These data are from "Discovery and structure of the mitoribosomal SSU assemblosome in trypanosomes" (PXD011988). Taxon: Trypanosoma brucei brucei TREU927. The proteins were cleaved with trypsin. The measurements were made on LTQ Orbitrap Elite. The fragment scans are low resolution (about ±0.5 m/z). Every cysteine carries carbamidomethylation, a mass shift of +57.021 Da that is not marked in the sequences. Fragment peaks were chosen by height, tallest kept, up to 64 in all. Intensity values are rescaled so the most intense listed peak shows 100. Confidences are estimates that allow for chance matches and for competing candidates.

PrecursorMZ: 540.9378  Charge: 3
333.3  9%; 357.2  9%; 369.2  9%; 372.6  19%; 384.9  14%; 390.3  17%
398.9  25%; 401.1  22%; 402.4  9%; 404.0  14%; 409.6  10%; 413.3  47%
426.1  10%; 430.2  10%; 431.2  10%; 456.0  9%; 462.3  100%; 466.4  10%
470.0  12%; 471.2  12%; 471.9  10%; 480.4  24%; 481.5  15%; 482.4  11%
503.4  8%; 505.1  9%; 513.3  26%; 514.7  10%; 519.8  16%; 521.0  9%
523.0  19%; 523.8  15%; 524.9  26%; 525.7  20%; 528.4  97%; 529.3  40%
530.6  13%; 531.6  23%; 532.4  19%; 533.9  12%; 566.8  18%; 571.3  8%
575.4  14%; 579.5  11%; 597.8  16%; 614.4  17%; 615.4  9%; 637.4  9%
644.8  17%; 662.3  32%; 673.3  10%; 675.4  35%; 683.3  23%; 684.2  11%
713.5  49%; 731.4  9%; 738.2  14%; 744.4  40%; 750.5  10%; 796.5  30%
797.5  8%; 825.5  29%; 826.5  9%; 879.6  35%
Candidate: VHGANFGIYSIEGEK
Est. probability: 99%
Share of listed intensity explained: 33%
Bonds covered: 7 of 14
Source protein: RNA-editing ligase 2, mitochondrial (REL2, P86925)
Position in protein: 58-72
Stretches of unproven order: V1-G7, G13-E14
Assigned peaks: {"y4+": 462.3, "y5+": 575.4, "y6+": 662.3, "y7+": 825.5, "y7++": 413.3, "y8++": 470.0, "b7+": 683.3, "b8+": 796.5, "b8++": 398.9, "b9++": 480.4, "b10++": 523.8, "b12++": 644.8, "b14++": 738.2, "y3+ or b7-H2O++": 333.3, "b7+ isotope": 684.2, "b8+ isotope": 797.5, "y7+ isotope": 826.5}